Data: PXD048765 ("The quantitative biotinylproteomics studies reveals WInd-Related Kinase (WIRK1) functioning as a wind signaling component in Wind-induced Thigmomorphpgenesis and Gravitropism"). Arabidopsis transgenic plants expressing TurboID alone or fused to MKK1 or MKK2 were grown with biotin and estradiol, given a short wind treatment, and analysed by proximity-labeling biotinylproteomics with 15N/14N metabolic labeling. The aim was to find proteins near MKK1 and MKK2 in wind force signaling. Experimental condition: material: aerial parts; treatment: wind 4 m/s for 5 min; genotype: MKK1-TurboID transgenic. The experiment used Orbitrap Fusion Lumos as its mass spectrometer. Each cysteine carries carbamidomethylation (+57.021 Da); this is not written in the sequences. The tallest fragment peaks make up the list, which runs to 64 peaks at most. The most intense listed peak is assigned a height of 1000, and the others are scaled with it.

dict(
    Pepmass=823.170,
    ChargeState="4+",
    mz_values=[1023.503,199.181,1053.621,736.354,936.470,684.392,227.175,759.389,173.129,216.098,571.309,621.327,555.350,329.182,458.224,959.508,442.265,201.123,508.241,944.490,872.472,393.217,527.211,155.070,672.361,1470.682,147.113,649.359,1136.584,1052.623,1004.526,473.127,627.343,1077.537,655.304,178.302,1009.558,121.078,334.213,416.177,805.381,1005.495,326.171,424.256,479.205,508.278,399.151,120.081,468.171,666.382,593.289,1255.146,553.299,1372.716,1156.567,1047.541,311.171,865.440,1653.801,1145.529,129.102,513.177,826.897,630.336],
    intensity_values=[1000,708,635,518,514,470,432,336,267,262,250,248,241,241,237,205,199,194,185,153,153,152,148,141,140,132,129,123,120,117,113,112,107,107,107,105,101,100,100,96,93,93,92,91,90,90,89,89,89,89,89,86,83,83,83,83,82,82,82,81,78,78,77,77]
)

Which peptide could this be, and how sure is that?
IISQLEPEVLS[+79.9663]PIKPADDQLSLSDLDM[+15.9949]VK
Certainty: 99%

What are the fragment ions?
147.113 = y1+, 393.217 = y3+, 508.241 = y4+, 621.327 = y5+, 311.171 = y5++, 736.354 = y6+, 936.470 = y8+, 1023.503 = y9+, 1136.584 = y10+, 227.175 = b2+, 442.265 = b4+, 555.350 = b5+, 684.392 = b6+, 1009.558 = b9+, 1077.537 = b19++, 129.102 = y1-H2O+, 672.361 = y6-CH4SO+, 759.389 = y7-CH4SO+, 805.381 = y7-H2O+, 872.472 = y8-CH4SO+, 959.508 = y9-CH4SO+, 1005.495 = y9-H2O+, 424.256 = b4-H2O+, 666.382 = b6-H2O+, 199.181 = a2+, 173.129 = IS-CO internal, 201.123 = IS internal, 216.098 = SQ internal, 326.171 = PEV internal, 329.182 = ISQ internal, 399.151 = PADD internal, 458.224 = SQLE internal, 527.211 = PADDQ internal

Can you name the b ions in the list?
b2, b4, b5, b6, b9 and b19.

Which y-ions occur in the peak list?
y1, y3, y4, y5, y6, y8, y9 and y10.

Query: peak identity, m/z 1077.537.
mz=1077.537; ion=b19++; description=the first 19 residues (IISQLEPEVLSPIKPADDQ), charge 2+

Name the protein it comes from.
Mitogen-activated protein kinase kinase 2 (MKK2, Q9S7U9), residues 46 to 74.